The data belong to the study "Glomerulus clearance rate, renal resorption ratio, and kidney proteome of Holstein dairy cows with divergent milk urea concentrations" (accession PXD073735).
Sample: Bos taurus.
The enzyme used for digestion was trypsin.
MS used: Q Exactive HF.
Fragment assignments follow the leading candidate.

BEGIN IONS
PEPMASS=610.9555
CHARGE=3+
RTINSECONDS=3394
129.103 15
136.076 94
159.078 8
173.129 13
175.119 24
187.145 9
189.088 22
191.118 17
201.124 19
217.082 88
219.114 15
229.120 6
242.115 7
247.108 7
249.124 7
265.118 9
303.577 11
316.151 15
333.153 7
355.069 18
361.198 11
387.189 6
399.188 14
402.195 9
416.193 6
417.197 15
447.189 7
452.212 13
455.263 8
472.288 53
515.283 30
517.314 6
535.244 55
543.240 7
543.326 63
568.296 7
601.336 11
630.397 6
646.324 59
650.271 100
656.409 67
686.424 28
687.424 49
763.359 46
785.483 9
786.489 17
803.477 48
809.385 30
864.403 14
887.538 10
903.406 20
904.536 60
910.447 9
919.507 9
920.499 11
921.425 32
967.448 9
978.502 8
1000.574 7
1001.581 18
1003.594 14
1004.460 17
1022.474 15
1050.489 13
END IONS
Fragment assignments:
y1	175.119
y2	361.198
y3	535.244
y4	650.271
y5	763.359
y6	864.403
y7	921.425
y8	1022.474
b4	402.195
b5	515.283
b6	646.324
b7	809.385
b9	967.448
y7-H2O	903.406
y7-H2O++	452.212
y8-H2O	1004.460
b10-H2O	1050.489
GT internal	159.078
TD-CO internal	189.088
DI-CO internal	201.124
TD internal	217.082
DI internal	229.120
YT-H2O internal	247.108
YT internal	265.118
GTDI internal	387.189
Y immonium	136.076
Proposed peptide: KGTDIMYTGTLDC(pam)WR, almost certain, 99%
Modified residues: propionamide on C13
Protein match: ADP/ATP translocase 2 (SLC25A5, Q8SQH5)
Protein positions: 245-259
Taxon: Bos taurus
Order taken from the database: K1-D4